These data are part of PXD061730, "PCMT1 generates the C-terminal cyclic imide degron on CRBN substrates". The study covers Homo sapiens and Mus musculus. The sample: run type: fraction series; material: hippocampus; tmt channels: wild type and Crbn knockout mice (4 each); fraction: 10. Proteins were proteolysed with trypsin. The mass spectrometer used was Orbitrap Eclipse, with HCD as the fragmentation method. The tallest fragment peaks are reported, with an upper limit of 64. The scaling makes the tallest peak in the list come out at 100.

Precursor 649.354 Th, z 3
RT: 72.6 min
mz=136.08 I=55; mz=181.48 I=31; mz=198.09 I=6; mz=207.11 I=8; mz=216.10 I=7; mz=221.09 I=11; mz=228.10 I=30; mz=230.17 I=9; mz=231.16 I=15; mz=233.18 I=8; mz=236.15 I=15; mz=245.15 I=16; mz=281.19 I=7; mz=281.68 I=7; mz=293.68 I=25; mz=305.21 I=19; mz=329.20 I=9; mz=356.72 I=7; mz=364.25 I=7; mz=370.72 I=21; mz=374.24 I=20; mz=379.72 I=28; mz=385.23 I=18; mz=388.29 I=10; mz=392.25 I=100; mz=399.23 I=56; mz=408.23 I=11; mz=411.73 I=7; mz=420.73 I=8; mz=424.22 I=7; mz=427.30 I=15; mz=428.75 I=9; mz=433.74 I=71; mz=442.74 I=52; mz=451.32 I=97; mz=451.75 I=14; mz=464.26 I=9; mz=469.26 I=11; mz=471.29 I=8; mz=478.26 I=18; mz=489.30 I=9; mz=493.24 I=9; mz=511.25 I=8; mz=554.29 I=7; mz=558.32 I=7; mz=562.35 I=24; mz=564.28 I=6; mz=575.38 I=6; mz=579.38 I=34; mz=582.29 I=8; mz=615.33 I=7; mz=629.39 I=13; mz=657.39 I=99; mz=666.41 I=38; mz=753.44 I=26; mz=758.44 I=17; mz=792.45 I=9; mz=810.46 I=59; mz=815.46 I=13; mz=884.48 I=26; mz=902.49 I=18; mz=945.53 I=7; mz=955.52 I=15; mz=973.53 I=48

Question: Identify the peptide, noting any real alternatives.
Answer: [+304.2071]-SPPATGSAYGSSQK[+304.2071]
Confidence: 99%

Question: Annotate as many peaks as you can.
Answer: 451.32 = y1 +K[+304.2071] | 579.38 = y2 +Q | 666.41 = y3 +S | 753.44 = y4 +S | 810.46 = y5 +G | 392.25 = b1 +[+304.2071]-S | 489.30 = b2 +P | 657.39 = b4 +PA | 758.44 = b5 +T | 815.46 = b6 +G | 902.49 = b7 +S | 973.53 = b8 +A | 562.35 = y2-NH3 | 281.68 = y2-NH3 2+ | 792.45 = y5-H2O | 478.26 = y6-H2O 2+ | 471.29 = b2-H2O | 884.48 = b7-H2O | 955.52 = b8-H2O | 364.25 = a1 | 629.39 = a4 | 945.53 = a8 | 198.09 = int. SQ-H2O | 216.10 = int. SQ | 221.09 = int. YG | 424.22 = int. PPATG | 511.25 = int. PPATGS | 136.08 = immonium Y | 305.21 = cleaved tag

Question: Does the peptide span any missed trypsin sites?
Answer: None were missed.